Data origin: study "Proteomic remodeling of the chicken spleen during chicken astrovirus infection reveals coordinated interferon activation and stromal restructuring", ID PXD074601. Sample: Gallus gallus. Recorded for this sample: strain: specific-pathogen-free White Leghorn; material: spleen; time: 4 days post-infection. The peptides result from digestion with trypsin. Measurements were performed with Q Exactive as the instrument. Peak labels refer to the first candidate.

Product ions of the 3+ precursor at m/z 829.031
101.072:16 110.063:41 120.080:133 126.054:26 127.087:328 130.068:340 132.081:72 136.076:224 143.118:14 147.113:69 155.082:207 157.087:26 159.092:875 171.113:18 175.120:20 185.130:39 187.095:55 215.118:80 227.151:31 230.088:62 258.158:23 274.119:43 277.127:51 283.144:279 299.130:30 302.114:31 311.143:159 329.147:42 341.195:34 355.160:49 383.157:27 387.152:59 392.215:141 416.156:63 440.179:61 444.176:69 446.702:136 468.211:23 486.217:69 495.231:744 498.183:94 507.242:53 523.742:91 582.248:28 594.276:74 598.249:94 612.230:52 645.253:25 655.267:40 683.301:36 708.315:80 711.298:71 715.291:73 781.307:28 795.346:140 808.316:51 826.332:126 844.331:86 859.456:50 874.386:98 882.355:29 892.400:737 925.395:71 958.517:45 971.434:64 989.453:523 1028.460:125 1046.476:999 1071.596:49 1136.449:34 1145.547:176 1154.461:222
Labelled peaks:
y1+ +K	147.113
y4+ +GST	392.215
y5+ +D	507.242
y6+ +S	594.276
y7+ +N	708.315
y8+ +S	795.346
y9+ +P	892.400
y9++	446.702
y10+ +P	989.453
y10++	495.231
y11+ +G	1046.476
y11++	523.742
y12+ +V	1145.547
b2+ +YF	311.143
b3+ +E	440.179
b5+ +N[Deamidated]G	612.230
b6+ +V	711.298
b7+ +D	826.332
b8+ +V	925.395
b10+ +ND	1154.461
y9-H2O+	874.386
y10-H2O+	971.434
y11-H2O+	1028.460
b7-H2O+	808.316
b10-H2O+	1136.449
a2+	283.144
a6+	683.301
int GP-CO	127.087
int GP	155.082
int DW-CO	274.119
int DW	302.114
int DVN	329.147
int N[Deamidated]GVD	387.152
int NDW	416.156
int DVND	444.176
int PPSNSD	598.249
F immonium	120.080
Y immonium	136.076
Matches:
1) YFEN[Deamidated]GVDVNDWVGPPSNSDGSTK: 0.95
Measured neutral mass: 2484.071 Da
Order taken from the database: Y1-F2, N4-G5, N9-D10, G20-T22